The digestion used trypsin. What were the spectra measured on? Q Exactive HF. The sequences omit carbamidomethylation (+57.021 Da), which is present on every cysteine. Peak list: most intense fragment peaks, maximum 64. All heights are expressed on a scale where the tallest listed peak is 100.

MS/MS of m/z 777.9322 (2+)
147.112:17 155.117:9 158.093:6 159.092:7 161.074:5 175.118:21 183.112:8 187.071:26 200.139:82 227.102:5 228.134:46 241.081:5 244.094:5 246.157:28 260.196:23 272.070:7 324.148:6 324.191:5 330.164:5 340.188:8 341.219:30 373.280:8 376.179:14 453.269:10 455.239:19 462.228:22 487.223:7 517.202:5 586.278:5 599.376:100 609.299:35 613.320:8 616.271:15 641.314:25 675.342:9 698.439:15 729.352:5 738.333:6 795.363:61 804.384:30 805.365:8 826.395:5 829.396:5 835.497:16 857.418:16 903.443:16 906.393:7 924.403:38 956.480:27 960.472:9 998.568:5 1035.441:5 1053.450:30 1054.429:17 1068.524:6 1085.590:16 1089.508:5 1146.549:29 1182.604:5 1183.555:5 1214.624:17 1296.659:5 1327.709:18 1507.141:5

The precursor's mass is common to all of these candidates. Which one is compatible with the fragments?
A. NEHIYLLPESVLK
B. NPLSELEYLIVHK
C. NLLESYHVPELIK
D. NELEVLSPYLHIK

C, NLLESYHVPELIK. Ion types: b and y; matched: 3 for A, 1 for B, 14 for C and 3 for D.

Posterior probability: 99%
Marked peaks:
* 599.376 = y5
* 200.139 = a2
* 228.134 = b2
* 341.219 = b3
* 956.480 = b8
* 260.196 = y2
* 1327.709 = y11
* 147.112 = y1
* 1214.624 = y10
* 1085.590 = y9
* 835.497 = y7
* 857.418 = b7
* 698.439 = y6
* 453.269 = PELI internal
* 340.188 = PEL internal
* 373.280 = y3
* 227.102 = PE internal
* 517.202 = ESYH internal
* 998.568 = y8
* 330.164 = LES internal
* 324.191 = b3-NH3